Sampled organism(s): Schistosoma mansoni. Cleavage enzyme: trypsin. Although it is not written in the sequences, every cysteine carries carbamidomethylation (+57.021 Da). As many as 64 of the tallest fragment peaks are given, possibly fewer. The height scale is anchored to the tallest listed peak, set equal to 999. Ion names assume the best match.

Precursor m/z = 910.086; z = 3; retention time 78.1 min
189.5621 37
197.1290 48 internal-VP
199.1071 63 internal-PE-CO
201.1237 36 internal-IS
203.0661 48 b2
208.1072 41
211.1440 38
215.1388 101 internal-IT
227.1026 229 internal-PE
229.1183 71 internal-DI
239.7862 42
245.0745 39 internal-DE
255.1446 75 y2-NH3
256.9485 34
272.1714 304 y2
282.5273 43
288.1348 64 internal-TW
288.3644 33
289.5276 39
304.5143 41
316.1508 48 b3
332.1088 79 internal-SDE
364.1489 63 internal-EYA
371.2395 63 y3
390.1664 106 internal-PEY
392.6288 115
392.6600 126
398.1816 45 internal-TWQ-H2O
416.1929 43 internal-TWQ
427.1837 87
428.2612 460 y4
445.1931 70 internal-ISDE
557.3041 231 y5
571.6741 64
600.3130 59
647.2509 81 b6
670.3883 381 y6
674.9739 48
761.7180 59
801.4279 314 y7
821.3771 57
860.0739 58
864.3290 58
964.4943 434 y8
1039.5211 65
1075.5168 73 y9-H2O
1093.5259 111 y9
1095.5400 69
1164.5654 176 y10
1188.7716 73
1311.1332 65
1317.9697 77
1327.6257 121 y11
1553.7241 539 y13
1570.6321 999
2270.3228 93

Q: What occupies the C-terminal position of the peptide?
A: Arginine, i.e. R.

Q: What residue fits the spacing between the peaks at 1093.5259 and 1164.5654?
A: The spacing of 71.0395 matches alanine (A), whose residue mass is 71.0371.

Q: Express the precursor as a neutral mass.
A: Mass (neutral) 2727.236 Da, computed as (m/z − 1.00728) × 3.

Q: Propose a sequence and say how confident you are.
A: SDISDEITWQPEYAEYMIEGVPR, 99%

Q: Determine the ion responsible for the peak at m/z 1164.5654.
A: You are looking at y10 at m/z 1164.5654, which corresponds to the last 10 residues (AEYMIEGVPR), charge 1+.

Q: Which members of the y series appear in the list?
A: y2, y3, y4, y5, y6, y7, y8, y9, y10, y11 and y13.

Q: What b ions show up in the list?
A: b2, b3 and b6.

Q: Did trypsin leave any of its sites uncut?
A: No, none.